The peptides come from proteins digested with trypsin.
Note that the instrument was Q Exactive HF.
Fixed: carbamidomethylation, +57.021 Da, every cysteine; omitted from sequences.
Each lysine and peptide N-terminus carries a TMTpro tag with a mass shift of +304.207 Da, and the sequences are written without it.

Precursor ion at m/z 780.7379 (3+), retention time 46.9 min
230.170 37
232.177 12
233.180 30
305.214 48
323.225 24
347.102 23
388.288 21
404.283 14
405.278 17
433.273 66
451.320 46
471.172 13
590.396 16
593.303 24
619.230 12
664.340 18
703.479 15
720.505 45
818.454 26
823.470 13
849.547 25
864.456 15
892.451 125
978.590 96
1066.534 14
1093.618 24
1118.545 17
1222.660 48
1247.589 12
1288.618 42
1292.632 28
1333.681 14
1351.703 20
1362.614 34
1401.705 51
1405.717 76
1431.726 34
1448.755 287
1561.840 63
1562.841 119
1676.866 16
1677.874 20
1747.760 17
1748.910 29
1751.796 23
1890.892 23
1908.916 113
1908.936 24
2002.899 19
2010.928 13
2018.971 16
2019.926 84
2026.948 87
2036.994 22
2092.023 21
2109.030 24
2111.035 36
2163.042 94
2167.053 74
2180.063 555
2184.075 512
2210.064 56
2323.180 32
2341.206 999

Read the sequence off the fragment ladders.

The neutral mass is 2339.192 Da for the 3+ precursor at m/z 780.7379.

The y-ion series, read from the C-terminus, with a start of 19.018 (water plus a proton):
y1 451.320: +432.302 = K(+304.21)
y3 720.505: +269.185 = a gap that could be L/I + R
y4 849.547: +129.042 = E
y5 978.590: +129.043 = E
y6 1093.618: +115.028 = D
y7 1222.660: +129.042 = E
y8 1351.703: +129.043 = E
y9 1448.755: +97.052 = P
y10 1561.840: +113.085 = L/I
y11 1676.866: +115.026 = D
Whole peptide (MH+) minus the last y ion: 663.33 = a gap (residues unknown)

b ions in order from the N-terminus, measured from a proton (1.007):
b1 433.273: +432.266 = Q with the terminal +304.21
b2 593.303: +160.030 = C(+57.02)
b3 664.340: +71.037 = A
b5 892.451: +228.111 = a gap that could be D + L/I, or E + V, or M + P
b7 1118.545: +226.094 = a gap that could be E + P
b8 1247.589: +129.044 = E
b9 1362.614: +115.025 = D

Partial sequence: QCADLPEEDEE[269.185 Da]K. Each L may be isoleucine.

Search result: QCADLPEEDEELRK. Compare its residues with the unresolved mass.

LR accounts for the 269.185 gap (calc. 269.185).
The whole peptide comes to 2339.192 Da, against 2339.192 measured.

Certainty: 0.99
Ion assignments:
1448.755	y9
892.451	b5
1562.841	y10 isotope
978.590	y5
433.273	b1
1561.840	y10
305.214	tag ion
1222.660	y7
451.320	y1
720.505	y3
1431.726	y9-NH3
1362.614	b9
849.547	y4
593.303	b2
1093.618	y6
1890.892	y13-NH3
347.102	CAD internal
1677.874	y11 isotope
1351.703	y8
664.340	b3
1118.545	b7
405.278	a1
590.396	y2-NH3
1676.866	y11
864.456	a5
703.479	y3-NH3
1333.681	y8-H2O
471.172	PEED internal
1247.589	b8